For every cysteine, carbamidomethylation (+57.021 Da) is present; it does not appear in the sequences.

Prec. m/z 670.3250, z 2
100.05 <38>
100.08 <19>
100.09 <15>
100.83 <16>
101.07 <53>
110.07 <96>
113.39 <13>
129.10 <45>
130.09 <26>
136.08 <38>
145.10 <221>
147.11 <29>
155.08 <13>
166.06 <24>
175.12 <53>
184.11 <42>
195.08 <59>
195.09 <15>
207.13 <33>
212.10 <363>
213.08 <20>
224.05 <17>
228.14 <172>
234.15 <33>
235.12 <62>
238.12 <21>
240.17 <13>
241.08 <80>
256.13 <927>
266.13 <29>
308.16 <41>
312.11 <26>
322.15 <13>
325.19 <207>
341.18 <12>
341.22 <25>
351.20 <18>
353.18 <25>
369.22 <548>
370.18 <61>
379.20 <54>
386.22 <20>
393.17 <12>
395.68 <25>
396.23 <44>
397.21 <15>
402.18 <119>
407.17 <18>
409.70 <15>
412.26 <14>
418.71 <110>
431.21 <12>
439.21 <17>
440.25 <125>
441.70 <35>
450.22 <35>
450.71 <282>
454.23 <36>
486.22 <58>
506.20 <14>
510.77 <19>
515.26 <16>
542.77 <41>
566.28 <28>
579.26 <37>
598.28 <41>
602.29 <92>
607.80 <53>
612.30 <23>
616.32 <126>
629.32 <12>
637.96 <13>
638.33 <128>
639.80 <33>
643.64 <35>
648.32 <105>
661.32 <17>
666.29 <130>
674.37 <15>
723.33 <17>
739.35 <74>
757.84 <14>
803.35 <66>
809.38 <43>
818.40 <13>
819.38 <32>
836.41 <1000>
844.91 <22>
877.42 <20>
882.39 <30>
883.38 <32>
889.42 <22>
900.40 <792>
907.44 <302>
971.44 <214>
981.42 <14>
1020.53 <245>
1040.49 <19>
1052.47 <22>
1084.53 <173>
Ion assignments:
175.12,y1
322.15,y2
450.22,y3
579.26,y4
666.29,y5
803.35,y6
402.18,y6 2+
900.40,y7
450.71,y7 2+
971.44,y8
486.22,y8 2+
1084.53,y9
542.77,y9 2+
256.13,b2
369.22,b3
440.25,b4
674.37,b6
386.22,y3-CH4SO
515.26,y4-CH4SO
602.29,y5-CH4SO
739.35,y6-CH4SO
370.18,y6-CH4SO 2+
393.17,y6-H2O 2+
836.41,y7-CH4SO
882.39,y7-H2O
883.38,y7-NH3
418.71,y7-CH4SO 2+
441.70,y7-H2O 2+
907.44,y8-CH4SO
454.23,y8-CH4SO 2+
1020.53,y9-CH4SO
510.77,y9-CH4SO 2+
598.28,y10-NH3 2+
238.12,b2-H2O
351.20,b3-H2O
100.08,a1
228.14,a2
341.22,a3
412.26,a4
638.33,parent-CH4SO 2+
661.32,parent-H2O 2+
207.13,int. PH-CO
235.12,int. PH
101.07,imm. Q
110.07,imm. H
Top candidate: [+26.0157]-TQLAPHSEQM[+15.9949]R
Conf.: 0.90
Modifications: an acetaldehyde adduct on the N-terminus and oxidation on M10 | Precursor mass error: +0.3 ppm | Explained intensity: 73% | Backbone bonds with an ion: 9 of 10 | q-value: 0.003 | Measured neutral mass: 1338.635 Da

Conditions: The sample was sourced from Mus musculus. Sample details: material: blood plasma. Digest: trypsin. The technique used to fragment the peptides was HCD.